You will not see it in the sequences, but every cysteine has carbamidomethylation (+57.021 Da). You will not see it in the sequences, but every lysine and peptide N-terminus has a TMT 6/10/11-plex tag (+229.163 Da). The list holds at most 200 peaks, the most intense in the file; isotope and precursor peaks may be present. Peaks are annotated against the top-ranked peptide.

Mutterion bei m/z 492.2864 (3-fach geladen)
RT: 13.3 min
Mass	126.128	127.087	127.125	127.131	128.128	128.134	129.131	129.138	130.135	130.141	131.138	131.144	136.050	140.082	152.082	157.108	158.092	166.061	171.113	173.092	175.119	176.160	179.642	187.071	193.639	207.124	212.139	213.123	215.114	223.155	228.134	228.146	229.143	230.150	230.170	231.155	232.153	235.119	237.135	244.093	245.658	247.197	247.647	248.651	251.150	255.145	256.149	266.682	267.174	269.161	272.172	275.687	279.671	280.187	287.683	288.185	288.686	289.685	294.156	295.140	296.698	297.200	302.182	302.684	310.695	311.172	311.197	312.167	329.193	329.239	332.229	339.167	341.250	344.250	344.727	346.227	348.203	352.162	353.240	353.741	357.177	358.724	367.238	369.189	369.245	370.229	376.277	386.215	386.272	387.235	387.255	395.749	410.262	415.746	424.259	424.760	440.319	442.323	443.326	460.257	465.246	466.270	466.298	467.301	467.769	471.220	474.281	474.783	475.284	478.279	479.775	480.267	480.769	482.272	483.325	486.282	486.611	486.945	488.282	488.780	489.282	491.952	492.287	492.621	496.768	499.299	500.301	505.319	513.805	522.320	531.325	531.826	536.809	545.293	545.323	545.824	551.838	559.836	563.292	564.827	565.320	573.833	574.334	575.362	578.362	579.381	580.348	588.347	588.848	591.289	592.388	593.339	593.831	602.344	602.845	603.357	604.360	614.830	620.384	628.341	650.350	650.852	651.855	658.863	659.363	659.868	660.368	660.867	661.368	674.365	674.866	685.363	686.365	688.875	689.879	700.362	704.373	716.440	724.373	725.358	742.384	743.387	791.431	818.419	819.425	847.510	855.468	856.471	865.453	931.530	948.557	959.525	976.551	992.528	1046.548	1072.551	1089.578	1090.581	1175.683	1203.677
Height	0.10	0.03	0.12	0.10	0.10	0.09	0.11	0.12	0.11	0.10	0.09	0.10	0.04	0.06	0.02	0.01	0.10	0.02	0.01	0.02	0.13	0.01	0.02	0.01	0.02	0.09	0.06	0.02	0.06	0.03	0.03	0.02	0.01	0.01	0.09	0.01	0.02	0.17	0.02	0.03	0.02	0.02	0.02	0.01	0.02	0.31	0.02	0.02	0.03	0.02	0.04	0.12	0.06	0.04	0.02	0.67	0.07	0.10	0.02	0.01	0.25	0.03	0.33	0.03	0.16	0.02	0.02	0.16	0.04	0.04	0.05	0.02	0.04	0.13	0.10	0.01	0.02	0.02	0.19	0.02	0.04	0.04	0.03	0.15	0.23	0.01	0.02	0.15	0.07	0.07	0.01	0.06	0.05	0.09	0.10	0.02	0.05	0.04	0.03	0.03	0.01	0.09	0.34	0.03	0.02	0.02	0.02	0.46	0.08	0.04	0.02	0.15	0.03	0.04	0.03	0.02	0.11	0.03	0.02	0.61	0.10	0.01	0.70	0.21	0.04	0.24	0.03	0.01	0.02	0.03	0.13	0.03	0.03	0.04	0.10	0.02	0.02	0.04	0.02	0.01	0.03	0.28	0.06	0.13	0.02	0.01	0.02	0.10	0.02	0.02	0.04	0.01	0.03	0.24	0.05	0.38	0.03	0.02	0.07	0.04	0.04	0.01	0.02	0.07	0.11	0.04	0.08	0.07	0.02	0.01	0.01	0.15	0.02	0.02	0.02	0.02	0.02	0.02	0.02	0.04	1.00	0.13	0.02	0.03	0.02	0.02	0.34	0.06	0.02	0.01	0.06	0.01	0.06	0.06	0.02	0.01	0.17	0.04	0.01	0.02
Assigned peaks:
742.384 y8
492.287 precursor+++
488.780 b7++
603.357 b3-NH3
466.298 b2-NH3
855.468 y9
302.182 b3-NH3++
255.145 y2-NH3
573.833 b9++
499.299 y5
602.344 b10++
492.621 precursor+++ isotope
1089.578 y11
235.119 int PH
310.695 b3++
312.167 y3-NH3
386.215 y4
480.267 b7-NH3++
685.363 y7
369.189 y4-NH3
743.387 y8 isotope
175.119 y1
127.125 reporter ion
129.138 reporter ion
130.135 reporter ion
486.611 precursor-NH3+++
129.131 reporter ion
127.131 reporter ion
128.128 reporter ion
424.259 b6++
545.323 b8++
131.144 reporter ion
126.128 reporter ion
130.141 reporter ion
489.282 b7++ isotope
158.092 y1-NH3
128.134 reporter ion
230.170 intact tag
131.138 reporter ion
207.124 int PH-CO
415.746 b6-NH3++
620.384 b3
387.235 b5-NH3++
386.272 b1
395.749 b5++
856.471 y9 isotope
992.528 y10
574.334 b9++ isotope
976.551 b7
948.557 a7
602.845 b10++ isotope
545.293 y11++
496.768 y10++
592.388 a3
358.724 b4-NH3++
272.172 y2
725.358 y8-NH3
1090.581 y11 isotope
329.193 y3
628.341 y6
357.177 int IGGE
482.272 y5-NH3
604.360 b3-NH3 isotope
565.320 b9-NH3++
244.093 int GGE
302.684 b3-NH3++ isotope
223.155 int HI-CO
486.945 precursor-NH3+++ isotope
536.809 b8-NH3++
367.238 b4++
228.134 int IGG
593.831 b10-NH3++
467.301 b2-NH3 isotope
483.325 b2
500.301 y5 isotope
480.769 b7-NH3++ isotope
724.373 y8-H2O
193.639 b1++
251.150 int HI
348.203 int PHI
591.289 int PHIGGE
1203.677 b10
545.824 b8++ isotope
311.197 b3++ isotope
686.365 y7 isotope
424.760 b6++ isotope
486.282 precursor-H2O+++
479.775 b7-H2O++
847.510 b6
256.149 y2-NH3 isotope
716.440 b4-NH3
959.525 b7-NH3
1175.683 a10
187.071 int GE
564.827 b9-H2O++
157.108 y1-H2O
171.113 int IG
1072.551 y11-NH3
593.339 b10-H2O++
Shortlist:
1. RPHIGGELGGPR [low]
2. RPHLGGELGGPR [low]

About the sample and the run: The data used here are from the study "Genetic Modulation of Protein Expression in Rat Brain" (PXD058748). The material is from Rattus norvegicus. Recorded for this sample: material: whole brain. The digesting enzyme was trypsin. Mass spectrometer: Orbitrap Fusion. Fragmentation method: HCD.